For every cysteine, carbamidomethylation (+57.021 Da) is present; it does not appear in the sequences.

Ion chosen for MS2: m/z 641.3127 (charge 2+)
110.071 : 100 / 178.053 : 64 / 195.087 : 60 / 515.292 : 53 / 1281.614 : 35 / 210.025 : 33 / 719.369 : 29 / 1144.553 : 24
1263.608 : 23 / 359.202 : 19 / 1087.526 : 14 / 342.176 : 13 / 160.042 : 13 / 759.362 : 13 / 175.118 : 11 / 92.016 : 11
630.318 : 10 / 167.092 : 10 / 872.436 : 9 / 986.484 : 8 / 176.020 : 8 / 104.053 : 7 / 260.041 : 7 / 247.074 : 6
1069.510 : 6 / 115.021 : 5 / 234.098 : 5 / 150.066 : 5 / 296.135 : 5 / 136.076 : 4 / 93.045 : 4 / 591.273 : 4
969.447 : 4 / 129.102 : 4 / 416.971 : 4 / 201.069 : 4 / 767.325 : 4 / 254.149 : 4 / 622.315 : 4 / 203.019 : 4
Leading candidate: HGTNLEDGVPSR (0.99)
Molecular formula: C52H84N18O20
Error: -0.1 ppm
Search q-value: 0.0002
Observed mass: 1280.611 Da
Fragment ions:
175.118	y1
359.202	y3
515.292	y5
630.318	y6
759.362	y7
872.436	y8
986.484	y9
1087.526	y10
1144.553	y11
195.087	b2
296.135	b3
767.325	b7
342.176	y3-NH3
167.092	a2
1281.614	precursor
254.149	internal GVP
110.071	immonium H

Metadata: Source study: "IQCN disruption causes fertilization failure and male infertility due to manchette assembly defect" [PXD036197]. Taxon: Mus musculus. Recorded for this sample: strain: C57BL/6J; material: testis; time: 8 weeks of age; extract: calmodulin immunoprecipitation eluate. The protein sample was treated with trypsin for digestion. Acquisition instrument: Q Exactive HF. Fragment peaks have been charge-reduced to 1+ wherever their charge could be determined.